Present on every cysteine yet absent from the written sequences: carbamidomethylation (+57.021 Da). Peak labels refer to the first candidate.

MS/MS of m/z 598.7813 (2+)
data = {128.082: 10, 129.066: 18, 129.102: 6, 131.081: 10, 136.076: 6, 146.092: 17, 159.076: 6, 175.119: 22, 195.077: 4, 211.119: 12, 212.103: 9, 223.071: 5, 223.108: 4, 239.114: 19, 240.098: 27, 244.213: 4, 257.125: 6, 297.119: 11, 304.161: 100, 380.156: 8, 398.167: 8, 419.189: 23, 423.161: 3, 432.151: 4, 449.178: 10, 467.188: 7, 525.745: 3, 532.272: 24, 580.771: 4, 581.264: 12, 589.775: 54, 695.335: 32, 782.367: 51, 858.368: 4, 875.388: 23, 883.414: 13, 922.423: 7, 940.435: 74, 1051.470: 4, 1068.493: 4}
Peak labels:
m/z 304.161: y2
m/z 940.435: y8
m/z 589.775: precursor-H2O^2
m/z 782.367: y6
m/z 695.335: y5
m/z 240.098: b2-NH3
m/z 532.272: y4
m/z 419.189: y3
m/z 875.388: b8-H2O
m/z 175.119: y1
m/z 239.114: b2-H2O
m/z 883.414: y7
m/z 297.119: b3-NH3
m/z 131.081: int(GT-CO)
m/z 398.167: b4-NH3
m/z 922.423: y8-H2O
m/z 136.076: imm(Y)
m/z 257.125: b2
m/z 159.076: int(GT)
m/z 1068.493: y9
m/z 1051.470: y9-NH3
m/z 525.745: y9-H2O^2
Match: QQGTSYIDER
How sure: 99%
Modified residues: none
Backbone bonds with an ion: 9 of 9
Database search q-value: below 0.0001

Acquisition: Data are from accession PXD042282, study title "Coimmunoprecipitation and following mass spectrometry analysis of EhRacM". Origin (species): Entamoeba histolytica HM-1:IMSS. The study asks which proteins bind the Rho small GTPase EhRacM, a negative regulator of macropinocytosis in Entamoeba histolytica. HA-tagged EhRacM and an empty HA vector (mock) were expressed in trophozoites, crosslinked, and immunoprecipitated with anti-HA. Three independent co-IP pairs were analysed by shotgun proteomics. Conditions of this sample: strain: HM-1:IMSS; material: trophozoites; genotype: HA-EhRacM overexpression; treatment: DSP crosslinking; medium: BIS medium; extract: anti-HA co-immunoprecipitation eluate. The digesting enzyme was trypsin. Measurements were performed with Orbitrap Fusion Lumos as the instrument.